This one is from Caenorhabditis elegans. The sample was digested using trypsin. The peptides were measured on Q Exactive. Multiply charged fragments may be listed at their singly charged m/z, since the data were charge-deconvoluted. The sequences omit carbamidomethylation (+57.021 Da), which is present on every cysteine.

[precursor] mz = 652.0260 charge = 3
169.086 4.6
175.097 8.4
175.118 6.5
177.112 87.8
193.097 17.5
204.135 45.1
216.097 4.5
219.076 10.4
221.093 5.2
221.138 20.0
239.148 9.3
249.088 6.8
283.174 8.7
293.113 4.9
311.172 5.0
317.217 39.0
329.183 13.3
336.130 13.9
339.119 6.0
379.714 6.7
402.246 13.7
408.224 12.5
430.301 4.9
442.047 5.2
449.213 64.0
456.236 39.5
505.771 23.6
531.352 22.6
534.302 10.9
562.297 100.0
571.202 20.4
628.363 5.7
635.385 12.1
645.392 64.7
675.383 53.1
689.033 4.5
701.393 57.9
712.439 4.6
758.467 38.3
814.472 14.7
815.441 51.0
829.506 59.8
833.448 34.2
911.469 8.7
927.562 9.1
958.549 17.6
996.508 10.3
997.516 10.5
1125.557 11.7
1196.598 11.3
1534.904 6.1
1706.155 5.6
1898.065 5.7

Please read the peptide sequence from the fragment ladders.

The neutral mass calculated from the precursor m/z 652.0260 and charge 3+ is 1953.056 Da.

y ions read from the C-terminal end; the starting point is water plus a proton (19.018):
y2 204.135: +185.117 = a gap that may be G + K (this step gives no order)
y3 317.217: +113.082 = L/I
y4 430.301: +113.084 = L/I
y5 531.352: +101.051 = T
y6 645.392: +114.040 = N
y7 758.467: +113.075 = L/I
y8 829.506: +71.039 = A
y9 958.549: +129.043 = E
What remains between the final y ion and the whole peptide (MH+)? 995.51 = an unassigned stretch

b series, N-terminal residue first, counted from a proton (1.007):
b 336.130: +335.123 = an unassigned stretch
b 449.213: +113.083 = L/I
b 562.297: +113.084 = L/I
b 675.383: +113.086 = L/I
b 833.448: +158.065 = a gap that may be A + S, or G + T (this step gives no order)
b 996.508: +163.060 = Y
b 1125.557: +129.049 = E
b 1196.598: +71.041 = A

From these steps alone: [335.123 Da]LLL[158.065 Da]YEALNTLL[185.117 Da]. Each L may be isoleucine.

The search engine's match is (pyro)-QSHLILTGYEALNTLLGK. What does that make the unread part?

335.123 = (pyro)-QSH (calculated 335.123)
158.065 = TG (calculated 158.069)
185.117 = GK (calculated 185.116)
Total: 1953.057 Da calculated, 1953.056 Da from the precursor.

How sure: 0.99
What each peak is:
193.097: int. GY-28
204.135: y2
216.097: int. NT
221.093: int. GY
293.113: int. YE
317.217: y3
329.183: b6-18^2
336.130: b3
379.714: b7-18^2
408.224: b8-18^2
430.301: y4
449.213: b4
531.352: y5
534.302: a5
562.297: b5
628.363: y6-17
645.392: y6
675.383: b6
758.467: y7
815.441: b8-18
829.506: y8
833.448: b8
958.549: y9
996.508: b9
997.516: b9 13C
1125.557: b10
1196.598: b11